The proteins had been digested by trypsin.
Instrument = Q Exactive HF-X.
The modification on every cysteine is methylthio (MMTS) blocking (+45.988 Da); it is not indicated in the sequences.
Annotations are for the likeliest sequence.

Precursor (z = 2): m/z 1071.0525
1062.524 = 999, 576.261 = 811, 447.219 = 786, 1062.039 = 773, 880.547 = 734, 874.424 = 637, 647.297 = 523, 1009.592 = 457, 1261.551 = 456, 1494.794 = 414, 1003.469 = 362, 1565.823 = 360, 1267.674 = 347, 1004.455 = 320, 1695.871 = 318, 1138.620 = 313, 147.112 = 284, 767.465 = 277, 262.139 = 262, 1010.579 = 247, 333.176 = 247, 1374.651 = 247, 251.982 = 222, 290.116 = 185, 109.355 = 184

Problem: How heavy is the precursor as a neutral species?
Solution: The expression (m/z − 1.00728) × 2 evaluates to 2140.090 Da.

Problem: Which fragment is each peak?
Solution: 147.112 y1; 262.139 y2; 333.176 y3; 447.219 y4; 576.261 y5; 647.297 y6; 767.465 b8; 874.424 y8; 880.547 b9; 1003.469 y9; 1009.592 b10; 1062.039 precursor-H2O^2; 1261.551 y11; 1267.674 b12; 1494.794 b14

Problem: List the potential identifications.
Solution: VAIAALEVLEEENLAENADK
Match confidence: confident

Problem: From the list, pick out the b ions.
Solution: b8, b9, b10, b12 and b14.

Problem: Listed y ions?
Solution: y1, y2, y3, y4, y5, y6, y8, y9 and y11.